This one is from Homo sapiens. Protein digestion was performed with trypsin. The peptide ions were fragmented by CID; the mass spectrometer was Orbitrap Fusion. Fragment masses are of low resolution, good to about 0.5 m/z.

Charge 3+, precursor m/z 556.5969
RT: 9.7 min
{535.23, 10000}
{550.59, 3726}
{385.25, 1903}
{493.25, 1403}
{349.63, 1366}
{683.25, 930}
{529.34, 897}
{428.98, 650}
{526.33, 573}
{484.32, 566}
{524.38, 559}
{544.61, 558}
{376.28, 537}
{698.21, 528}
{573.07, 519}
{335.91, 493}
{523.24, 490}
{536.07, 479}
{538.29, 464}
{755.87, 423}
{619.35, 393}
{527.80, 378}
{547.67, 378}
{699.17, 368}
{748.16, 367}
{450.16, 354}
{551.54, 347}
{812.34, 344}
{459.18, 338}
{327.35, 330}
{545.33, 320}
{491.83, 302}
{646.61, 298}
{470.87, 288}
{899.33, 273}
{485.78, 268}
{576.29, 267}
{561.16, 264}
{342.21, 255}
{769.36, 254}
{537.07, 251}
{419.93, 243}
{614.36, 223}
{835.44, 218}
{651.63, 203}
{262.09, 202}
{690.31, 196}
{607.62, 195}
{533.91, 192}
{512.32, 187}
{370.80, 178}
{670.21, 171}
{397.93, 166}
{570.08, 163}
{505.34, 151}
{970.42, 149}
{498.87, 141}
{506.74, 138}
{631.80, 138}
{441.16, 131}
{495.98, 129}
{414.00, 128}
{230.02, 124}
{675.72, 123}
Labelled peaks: 523.24 y2, 683.25 y3, 812.34 y4, 899.33 y5, 450.16 y5++, 970.42 y6, 485.78 y6++, 561.16 b3, 698.21 b4, 349.63 b4++, 769.36 b5, 385.25 b5++, 493.25 b7++, 550.59 precursor-H2O+++
Ranked matches: {"[+229.1629]-C[+57.0215]NGHASEC[+57.0215]M[+15.9949]K[+229.1629]": 0.99}
Mods: a TMT 6/10/11-plex tag on the N-terminus, carbamidomethylation on C1, carbamidomethylation on C8, oxidation on M9 and a TMT 6/10/11-plex tag on K10
Elemental formula: C60[13C]8H112N18[15N]2O22S3
Mass error: +3.4 ppm
Share of listed intensity explained: 33%
Protein match: Laminin subunit gamma-1 (LAMC1, P11047)
Residues: 288-297
Taxon: Homo sapiens